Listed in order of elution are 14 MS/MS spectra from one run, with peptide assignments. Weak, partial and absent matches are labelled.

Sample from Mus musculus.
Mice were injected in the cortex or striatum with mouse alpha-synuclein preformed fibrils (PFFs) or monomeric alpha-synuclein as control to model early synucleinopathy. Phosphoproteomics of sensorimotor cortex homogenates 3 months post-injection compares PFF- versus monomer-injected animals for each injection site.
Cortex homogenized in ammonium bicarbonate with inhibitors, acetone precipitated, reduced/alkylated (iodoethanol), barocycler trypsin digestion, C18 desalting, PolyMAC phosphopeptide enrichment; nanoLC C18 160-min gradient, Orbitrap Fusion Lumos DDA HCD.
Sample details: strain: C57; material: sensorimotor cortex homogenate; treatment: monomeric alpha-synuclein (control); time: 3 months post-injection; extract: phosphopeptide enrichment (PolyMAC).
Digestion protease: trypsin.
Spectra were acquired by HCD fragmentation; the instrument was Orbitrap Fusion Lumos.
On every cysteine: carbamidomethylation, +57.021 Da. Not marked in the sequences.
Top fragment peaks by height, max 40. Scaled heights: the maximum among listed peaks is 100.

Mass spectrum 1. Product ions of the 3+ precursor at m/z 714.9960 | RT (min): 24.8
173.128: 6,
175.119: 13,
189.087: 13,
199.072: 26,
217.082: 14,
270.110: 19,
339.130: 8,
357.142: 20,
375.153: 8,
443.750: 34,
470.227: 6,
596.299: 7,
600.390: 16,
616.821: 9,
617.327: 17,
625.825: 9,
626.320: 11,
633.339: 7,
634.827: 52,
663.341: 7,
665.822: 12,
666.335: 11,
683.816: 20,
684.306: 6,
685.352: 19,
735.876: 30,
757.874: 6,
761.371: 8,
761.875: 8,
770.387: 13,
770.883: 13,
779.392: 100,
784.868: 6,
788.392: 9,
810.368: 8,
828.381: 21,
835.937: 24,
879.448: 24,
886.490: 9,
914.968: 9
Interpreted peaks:
175.119 → y(1)+ +R
633.339 → y(6)+
886.490 → y(8)+ +PR
443.750 → y(8)++
683.816 → y(12)++
784.868 → y(14)++ +TT
828.381 → y(15)++ +S
217.082 → b(2)+ +DT
375.153 → b(4)+ +AS
634.827 → y(12)-H3PO4++
685.352 → y(13)-H3PO4++
735.876 → y(14)-H3PO4++
779.392 → y(15)-H3PO4++
835.937 → y(16)-H3PO4++
879.448 → y(17)-H3PO4++
914.968 → y(18)-H3PO4++
199.072 → b(2)-H2O+
270.110 → b(3)-H2O+
357.142 → b(4)-H2O+
470.227 → b(5)-H2O+
189.087 → a(2)+
Rank 1: DTASLSTTPSES[Phospho]PRAQATSR (good, 90%); else DTASLSTTPS[Phospho]ESPRAQATSR (speculative, 10%)
Observed mass: 2141.966 Da; Order not fixed by the main ion series: D1-T2, A3-S4, P9-S12, P13-R14, A15-S19

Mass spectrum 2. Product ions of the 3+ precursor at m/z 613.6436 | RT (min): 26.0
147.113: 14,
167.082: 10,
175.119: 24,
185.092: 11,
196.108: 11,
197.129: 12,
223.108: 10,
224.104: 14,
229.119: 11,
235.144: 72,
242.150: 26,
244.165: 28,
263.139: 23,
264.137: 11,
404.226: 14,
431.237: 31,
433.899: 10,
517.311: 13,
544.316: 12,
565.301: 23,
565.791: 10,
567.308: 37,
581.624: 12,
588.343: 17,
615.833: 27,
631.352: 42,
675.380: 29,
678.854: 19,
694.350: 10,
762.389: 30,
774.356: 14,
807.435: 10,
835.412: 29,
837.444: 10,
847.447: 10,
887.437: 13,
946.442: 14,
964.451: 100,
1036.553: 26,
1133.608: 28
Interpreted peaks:
175.119 → y(1)+ +R
1036.553 → y(9)+
1133.608 → y(10)+ +P
567.308 → y(10)++
615.833 → y(11)++ +P
242.150 → b(3)+ +AAV
Rank 1: AAVVTS[Phospho]PPPTTAPHKER (fair, 65%); else AAVVT[Phospho]SPPPTTAPHKER (speculative, 25%)
Observed mass: 1837.909 Da

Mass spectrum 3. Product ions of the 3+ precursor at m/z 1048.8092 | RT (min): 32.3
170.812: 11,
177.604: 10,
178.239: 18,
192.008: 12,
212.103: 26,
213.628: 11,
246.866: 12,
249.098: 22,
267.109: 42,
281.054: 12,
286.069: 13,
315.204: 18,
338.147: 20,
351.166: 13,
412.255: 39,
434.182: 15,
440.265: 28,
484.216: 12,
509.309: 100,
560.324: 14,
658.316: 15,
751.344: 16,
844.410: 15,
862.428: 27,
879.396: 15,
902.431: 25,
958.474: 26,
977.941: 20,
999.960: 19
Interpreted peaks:
315.204 → y(3)+ +PAK
412.255 → y(4)+ +P
509.309 → y(5)+ +P
958.474 → y(9)+
267.109 → b(2)+ +EH
338.147 → b(3)+ +A
751.344 → b(7)+
879.396 → b(8)+ +Q
249.098 → b(2)-H2O+
434.182 → b(4)-H2O+
212.103 → int(PN)
Rank 1: EHANIDAQSGSQAPNPSTTIS[Phospho]PGKS[Phospho]PPPAK (tentative, 45%); else EHANIDAQS[Phospho]GSQAPNPSTTISPGKS[Phospho]PPPAK (speculative, 10%); else EHANIDAQSGS[Phospho]QAPNPSTTISPGKS[Phospho]PPPAK (speculative, 10%); else EHANIDAQSGSQAPNPS[Phospho]TTISPGKS[Phospho]PPPAK (speculative, 10%); else something else (speculative, 25%)
Observed mass: 3143.406 Da

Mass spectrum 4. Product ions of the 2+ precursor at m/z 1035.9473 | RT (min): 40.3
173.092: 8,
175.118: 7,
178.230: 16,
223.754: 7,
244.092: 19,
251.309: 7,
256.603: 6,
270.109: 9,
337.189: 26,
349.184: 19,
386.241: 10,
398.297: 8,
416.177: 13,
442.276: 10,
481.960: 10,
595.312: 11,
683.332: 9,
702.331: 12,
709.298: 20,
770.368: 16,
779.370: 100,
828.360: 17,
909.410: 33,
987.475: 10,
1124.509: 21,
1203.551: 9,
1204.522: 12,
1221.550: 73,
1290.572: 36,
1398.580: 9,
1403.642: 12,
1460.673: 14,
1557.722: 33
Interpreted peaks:
175.118 → y(1)+ +R
349.184 → y(3)+ +SS
709.298 → y(6)+ +CAE
909.410 → y(8)+ +SL
1124.509 → y(10)+ +SQ
1221.550 → y(11)+ +P
828.360 → y(15)++
173.092 → b(2)+ +TA
416.177 → b(4)+ +QD
683.332 → b(7)+ +PGI
1203.551 → y(11)-H2O+
1204.522 → y(11)-NH3+
1290.572 → y(12)-H3PO4+
1403.642 → y(13)-H3PO4+
702.331 → y(13)-H3PO4++
1460.673 → y(14)-H3PO4+
1557.722 → y(15)-H3PO4+
779.370 → y(15)-H3PO4++
244.092 → int(QD)
270.109 → int(DPG)
Rank 1: TAQDPGIS[Phospho]PSQSLCAESSR (firm, 98%)
Observed mass: 2069.880 Da; Order not fixed by the main ion series: T1-A2, Q3-D4, P5-I7, S10-Q11, S12-L13, C14-E16

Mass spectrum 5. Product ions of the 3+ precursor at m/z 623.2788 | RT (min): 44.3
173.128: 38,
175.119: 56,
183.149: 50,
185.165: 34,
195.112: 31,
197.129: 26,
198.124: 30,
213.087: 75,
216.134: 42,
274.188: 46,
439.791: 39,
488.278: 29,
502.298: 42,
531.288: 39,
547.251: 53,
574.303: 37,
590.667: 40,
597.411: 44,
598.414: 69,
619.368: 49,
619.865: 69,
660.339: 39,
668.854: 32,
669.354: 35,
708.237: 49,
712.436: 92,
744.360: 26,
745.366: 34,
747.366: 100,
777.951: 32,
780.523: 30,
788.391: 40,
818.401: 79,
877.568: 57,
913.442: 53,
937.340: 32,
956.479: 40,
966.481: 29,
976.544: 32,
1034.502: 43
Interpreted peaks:
175.119 → y(1)+ +R
547.251 → y(4)+ +ENE
660.339 → y(5)+ +L
747.366 → y(6)+ +S
818.401 → y(7)+ +A
937.340 → b(9)+
708.237 → b(6)-H2O+
Rank 1: RESDGT[Phospho]PGGLASLENER (tentative, 60%); else RES[Phospho]DGTPGGLASLENER (speculative, 30%)
Observed mass: 1866.815 Da

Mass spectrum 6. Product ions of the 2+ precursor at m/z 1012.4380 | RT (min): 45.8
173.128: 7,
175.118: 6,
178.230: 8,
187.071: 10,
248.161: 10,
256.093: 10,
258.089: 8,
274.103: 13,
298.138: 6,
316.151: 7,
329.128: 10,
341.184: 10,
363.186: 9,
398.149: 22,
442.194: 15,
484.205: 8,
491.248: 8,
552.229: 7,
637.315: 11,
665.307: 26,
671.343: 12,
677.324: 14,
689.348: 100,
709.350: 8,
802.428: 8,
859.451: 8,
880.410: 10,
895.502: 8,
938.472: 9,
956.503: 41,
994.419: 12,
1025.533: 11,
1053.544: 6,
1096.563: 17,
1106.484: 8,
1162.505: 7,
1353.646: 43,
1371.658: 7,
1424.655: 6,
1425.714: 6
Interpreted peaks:
248.161 → y(2)+ +TK
363.186 → y(3)+ +D
491.248 → y(4)+ +Q
689.348 → y(6)+ +PT
802.428 → y(7)+ +L
859.451 → y(8)+ +G
956.503 → y(9)+ +P
187.071 → b(2)+ +AD
274.103 → b(3)+ +S
671.343 → y(6)-H2O+
1025.533 → y(10)-H3PO4+
1106.484 → y(10)-NH3+
1096.563 → y(11)-H3PO4+
1353.646 → y(13)-H3PO4+
677.324 → y(13)-H3PO4++
256.093 → b(3)-H2O+
484.205 → b(5)-H2O+
258.089 → int(PC)
298.138 → int(DSL-H2O)
316.151 → int(DSL)
329.128 → int(APC)
442.194 → int(PTQD)
Rank 1: ADSLDAPCAS[Phospho]PGLPTQDTK (firm, 99%)
Observed mass: 2022.861 Da; Order not fixed by the main ion series: A1-D2, L4-S10, P14-T15, T18-K19

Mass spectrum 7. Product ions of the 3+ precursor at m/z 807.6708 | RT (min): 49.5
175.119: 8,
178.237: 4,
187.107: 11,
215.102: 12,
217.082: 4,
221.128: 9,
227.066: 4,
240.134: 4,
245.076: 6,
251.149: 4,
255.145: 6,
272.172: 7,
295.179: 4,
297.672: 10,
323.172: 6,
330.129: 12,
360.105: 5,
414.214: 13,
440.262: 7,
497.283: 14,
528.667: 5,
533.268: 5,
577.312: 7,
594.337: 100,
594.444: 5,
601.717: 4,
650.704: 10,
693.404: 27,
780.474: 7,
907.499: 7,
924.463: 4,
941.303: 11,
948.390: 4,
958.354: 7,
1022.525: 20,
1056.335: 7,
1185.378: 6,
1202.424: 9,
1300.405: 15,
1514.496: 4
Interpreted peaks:
175.119 → y(1)+ +R
272.172 → y(2)+ +P
440.262 → y(4)+ +PA
497.283 → y(5)+ +G
594.337 → y(6)+ +P
297.672 → y(6)++
693.404 → y(7)+ +V
907.499 → y(9)+ +VD
1022.525 → y(10)+ +D
941.303 → b(8)+
1056.335 → b(9)+ +D
528.667 → b(9)++
1185.378 → b(10)+ +E
1300.405 → b(11)+ +D
650.704 → b(11)++
1514.496 → b(13)+ +VD
255.145 → y(2)-NH3+
577.312 → y(6)-NH3+
958.354 → b(9)-H3PO4+
1202.424 → b(11)-H3PO4+
601.717 → b(11)-H3PO4++
221.128 → a(2)+
187.107 → int(DV-CO)
215.102 → int(DV)
217.082 → int(ED-CO)
227.066 → int(ED-H2O)
245.076 → int(ED)
323.172 → int(PGPA)
330.129 → int(DVD)
360.105 → int(DED)
Rank 1: TFSHS[Phospho]DGEDEDVDVDVPGPAPR (tentative, 40%); else TFS[Phospho]HSDGEDEDVDVDVPGPAPR (tentative, 40%); else T[Phospho]FSHSDGEDEDVDVDVPGPAPR (speculative, 20%)
Observed mass: 2419.991 Da

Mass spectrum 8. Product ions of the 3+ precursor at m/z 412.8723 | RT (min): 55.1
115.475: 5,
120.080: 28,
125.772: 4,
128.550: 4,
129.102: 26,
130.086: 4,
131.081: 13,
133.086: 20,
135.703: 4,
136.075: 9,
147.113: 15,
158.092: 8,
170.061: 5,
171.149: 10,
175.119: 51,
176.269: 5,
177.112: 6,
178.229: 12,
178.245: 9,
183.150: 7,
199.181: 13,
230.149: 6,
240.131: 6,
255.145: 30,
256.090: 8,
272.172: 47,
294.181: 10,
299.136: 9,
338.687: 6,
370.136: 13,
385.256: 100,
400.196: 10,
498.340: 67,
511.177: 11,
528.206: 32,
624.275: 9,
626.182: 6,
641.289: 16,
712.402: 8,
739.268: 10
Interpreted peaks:
175.119 → y(1)+ +R
272.172 → y(2)+ +P
385.256 → y(3)+ +L
498.340 → y(4)+ +I
626.182 → b(6)+
739.268 → b(7)+ +L
158.092 → y(1)-NH3+
255.145 → y(2)-NH3+
299.136 → b(4)-H3PO4+
528.206 → b(6)-H3PO4+
641.289 → b(7)-H3PO4+
Rank 1: S[Phospho]ASADNLILPR (tentative, 50%); else SAS[Phospho]ADNLILPR (tentative, 50%)
Observed mass: 1235.595 Da

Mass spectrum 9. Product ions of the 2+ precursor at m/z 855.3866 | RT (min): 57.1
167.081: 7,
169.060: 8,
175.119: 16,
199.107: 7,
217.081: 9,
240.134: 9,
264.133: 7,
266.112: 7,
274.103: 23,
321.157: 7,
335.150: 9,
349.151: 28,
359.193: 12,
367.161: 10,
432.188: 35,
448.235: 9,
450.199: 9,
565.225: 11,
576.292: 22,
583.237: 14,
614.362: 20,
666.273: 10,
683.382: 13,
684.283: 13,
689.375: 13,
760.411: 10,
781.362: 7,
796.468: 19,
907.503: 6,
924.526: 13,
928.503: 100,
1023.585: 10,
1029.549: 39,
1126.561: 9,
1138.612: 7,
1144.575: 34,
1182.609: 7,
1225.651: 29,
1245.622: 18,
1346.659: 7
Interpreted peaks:
175.119 → y(1)+ +R
335.150 → y(2)+ +C
448.235 → y(3)+ +I
576.292 → y(4)+ +Q
689.375 → y(5)+ +I
760.411 → y(6)+ +A
928.503 → y(8)+ +PA
1029.549 → y(9)+ +T
1144.575 → y(10)+ +D
1245.622 → y(11)+ +T
1346.659 → y(12)+ +T
1126.561 → y(10)-H2O+
169.060 → b(2)-H3PO4+
266.112 → b(3)-H3PO4+
367.161 → b(4)-H3PO4+
583.237 → b(6)-H3PO4+
684.283 → b(7)-H3PO4+
199.107 → int(PT)
217.081 → int(TD)
240.134 → int(PAA)
Rank 1: [Acetyl]-S[Phospho]GPTTDTPAAIQICR (firm, 98%)
Observed mass: 1708.759 Da; Order not fixed by the main ion series: S1-P3, P8-A9

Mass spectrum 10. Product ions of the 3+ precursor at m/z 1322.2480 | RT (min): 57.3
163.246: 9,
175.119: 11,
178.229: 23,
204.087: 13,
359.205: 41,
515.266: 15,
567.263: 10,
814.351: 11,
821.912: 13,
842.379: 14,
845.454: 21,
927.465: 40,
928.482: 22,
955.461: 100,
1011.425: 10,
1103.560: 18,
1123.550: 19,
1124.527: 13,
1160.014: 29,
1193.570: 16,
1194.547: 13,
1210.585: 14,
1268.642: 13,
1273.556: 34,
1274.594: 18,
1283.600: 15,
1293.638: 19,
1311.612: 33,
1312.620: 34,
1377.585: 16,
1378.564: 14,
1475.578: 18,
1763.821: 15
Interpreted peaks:
175.119 → y(1)+ +R
359.205 → y(3)+ +PS
1475.578 → y(13)+
567.263 → b(5)+
842.379 → b(8)+ +SST
955.461 → b(9)+ +L
1123.550 → b(11)+ +PA
1210.585 → b(12)+ +S
1311.612 → b(13)+ +T
515.266 → y(5)-H3PO4+
1377.585 → y(13)-H3PO4+
1193.570 → b(12)-NH3+
1293.638 → b(13)-H2O+
927.465 → a(9)+
1312.620 → b(13)+ 13C
Rank 1: SRGEHSSTLPASTPSYTSGTSPTSLSSLEEDSDSS[Phospho]PSR (fair, 80%); else SRGEHSSTLPASTPSYTSGTSPTSLSSLEEDSDS[Phospho]SPSR (speculative, 5%); else something else (speculative, 15%)
Observed mass: 3963.722 Da

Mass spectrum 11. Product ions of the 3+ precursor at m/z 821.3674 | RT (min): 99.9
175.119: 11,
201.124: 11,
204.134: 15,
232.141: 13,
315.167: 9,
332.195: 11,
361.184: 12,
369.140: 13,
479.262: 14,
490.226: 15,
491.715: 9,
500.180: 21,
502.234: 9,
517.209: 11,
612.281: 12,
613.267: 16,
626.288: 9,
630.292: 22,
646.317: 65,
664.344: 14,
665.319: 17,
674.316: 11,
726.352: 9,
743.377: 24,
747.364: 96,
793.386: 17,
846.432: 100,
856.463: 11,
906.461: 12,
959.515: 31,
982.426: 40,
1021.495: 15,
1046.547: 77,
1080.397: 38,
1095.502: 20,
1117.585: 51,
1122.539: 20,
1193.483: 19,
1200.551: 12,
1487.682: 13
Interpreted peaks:
204.134 → y(2)+ +GK
332.195 → y(3)+ +Q
479.262 → y(4)+ +F
664.344 → y(6)+ +NA
793.386 → y(7)+ +E
906.461 → y(8)+ +L
1021.495 → y(9)+ +D
1122.539 → y(10)+ +T
1080.397 → b(10)+
1193.483 → b(11)+ +L
315.167 → y(3)-NH3+
982.426 → b(10)-H3PO4+
491.715 → b(10)-H3PO4++
1095.502 → b(11)-H3PO4+
626.288 → int(PRDAAD)
Rank 1: SAES[Phospho]PRDAADLFTDLENAFQGK (tentative, 60%); else S[Phospho]AESPRDAADLFTDLENAFQGK (speculative, 30%)
Observed mass: 2461.080 Da
Likely co-fragmented peptide: QAADMILLDDNFASIVTGVEEGR (3+), giving y(1)+ 175.119, y(2)+ 232.141, y(3)+ 361.184, y(4)+ 490.226, b(5)+ 517.209, b(6)+ 630.292, y(6)+ 646.317, b(7)+ 743.377, y(7)+ 747.364, y(8)+ 846.432, b(8)+ 856.463, y(9)+ 959.515, y(10)+ 1046.547, y(11)+ 1117.585, b(11)+ 1200.551

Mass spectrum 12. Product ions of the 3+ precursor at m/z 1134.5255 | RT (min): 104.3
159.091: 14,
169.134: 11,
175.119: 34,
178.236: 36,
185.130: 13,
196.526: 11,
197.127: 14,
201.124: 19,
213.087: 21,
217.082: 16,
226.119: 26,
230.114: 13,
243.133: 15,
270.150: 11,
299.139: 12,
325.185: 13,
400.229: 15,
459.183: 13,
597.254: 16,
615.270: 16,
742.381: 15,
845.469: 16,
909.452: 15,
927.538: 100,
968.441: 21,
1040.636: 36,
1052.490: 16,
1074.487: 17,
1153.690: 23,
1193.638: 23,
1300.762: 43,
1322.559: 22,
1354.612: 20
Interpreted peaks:
175.119 → y(1)+ +R
927.538 → y(8)+
1040.636 → y(9)+ +I
1153.690 → y(10)+ +I
1300.762 → y(11)+ +F
230.114 → b(2)+ +QT
213.087 → b(2)-NH3+
299.139 → b(3)-H2O+
169.134 → int(PV-CO)
197.127 → int(PV)
217.082 → int(SE)
159.091 → imm W
Rank 1: QTSSSEESDEMPVPDS[Phospho]ESVFIIPGSVLLWR (speculative, 10%); else QTS[Phospho]SSEESDEMPVPDSESVFIIPGSVLLWR (speculative, 10%); else QTSSSEES[Phospho]DEMPVPDSESVFIIPGSVLLWR (speculative, 10%); else QTSSS[Phospho]EESDEMPVPDSESVFIIPGSVLLWR (speculative, 10%); else something else (tentative, 60%)
Observed mass: 3400.555 Da

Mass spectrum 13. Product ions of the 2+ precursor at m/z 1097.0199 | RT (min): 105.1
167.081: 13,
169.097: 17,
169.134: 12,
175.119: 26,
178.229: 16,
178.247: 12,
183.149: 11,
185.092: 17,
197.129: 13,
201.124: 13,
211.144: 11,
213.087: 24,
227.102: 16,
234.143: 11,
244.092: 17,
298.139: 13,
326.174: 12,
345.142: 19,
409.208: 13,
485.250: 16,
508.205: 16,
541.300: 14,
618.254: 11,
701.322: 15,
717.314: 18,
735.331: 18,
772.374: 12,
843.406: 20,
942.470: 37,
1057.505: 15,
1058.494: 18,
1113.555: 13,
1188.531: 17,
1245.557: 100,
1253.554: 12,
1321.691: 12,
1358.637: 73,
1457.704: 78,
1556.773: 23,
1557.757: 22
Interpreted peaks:
175.119 → y(1)+ +R
485.250 → y(3)+ +FY
701.322 → y(5)+ +SE
772.374 → y(6)+ +A
843.406 → y(7)+ +A
942.470 → y(8)+ +V
1057.505 → y(9)+ +D
1188.531 → y(10)+ +M
1245.557 → y(11)+ +G
1358.637 → y(12)+ +I
1457.704 → y(13)+ +V
1556.773 → y(14)+ +V
508.205 → b(5)+
735.331 → b(7)+ +QV
618.254 → b(6)-H2O+
717.314 → b(7)-H2O+
244.092 → int(DQ)
345.142 → int(TDQ)
Rank 1: AGYTDQVVIGMDVAASEFYR isolated at M+1 (good, 90%)
Observed mass: 2192.025 Da (M+1 peak); Order not fixed by the main ion series: A1-D5, S16-E17, F18-Y19

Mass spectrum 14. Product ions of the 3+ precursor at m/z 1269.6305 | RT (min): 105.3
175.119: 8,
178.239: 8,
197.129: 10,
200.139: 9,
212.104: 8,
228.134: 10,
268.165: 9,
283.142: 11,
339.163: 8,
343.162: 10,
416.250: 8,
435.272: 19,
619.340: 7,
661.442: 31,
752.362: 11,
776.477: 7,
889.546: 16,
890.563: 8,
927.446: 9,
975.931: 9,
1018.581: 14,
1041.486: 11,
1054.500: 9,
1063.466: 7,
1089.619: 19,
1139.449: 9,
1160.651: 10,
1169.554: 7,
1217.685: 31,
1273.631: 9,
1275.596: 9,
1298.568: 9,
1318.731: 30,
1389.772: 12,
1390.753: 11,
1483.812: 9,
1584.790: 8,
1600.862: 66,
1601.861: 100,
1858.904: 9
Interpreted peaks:
175.119 → y(1)+ +R
435.272 → y(3)+ +FL
661.442 → y(5)+ +LI
776.477 → y(6)+ +D
889.546 → y(7)+ +L
1018.581 → y(8)+ +E
1089.619 → y(9)+ +A
1160.651 → y(10)+ +A
1217.685 → y(11)+ +G
1318.731 → y(12)+ +T
1389.772 → y(13)+ +A
1600.862 → y(15)+ +PN
197.129 → b(2)+ +PV
268.165 → b(3)+ +A
1139.449 → b(11)+
752.362 → b(8)-H3PO4+
1041.486 → b(11)-H3PO4+
200.139 → int(QV-CO)
212.104 → int(PN)
228.134 → int(QV)
283.142 → int(PNA)
343.162 → int(LDN)
1601.861 → y(15)+ 13C
Rank 1: PVAATNS[Phospho]ESAMQQVLDNLGSLPNATGAAELDLIFLR (speculative, 30%); else PVAATNSES[Phospho]AMQQVLDNLGSLPNATGAAELDLIFLR (speculative, 25%); else PVAAT[Phospho]NSESAMQQVLDNLGSLPNATGAAELDLIFLR (speculative, 20%); else PVAATNSESAMQQVLDNLGS[Phospho]LPNATGAAELDLIFLR (speculative, 10%)
Observed mass: 3805.870 Da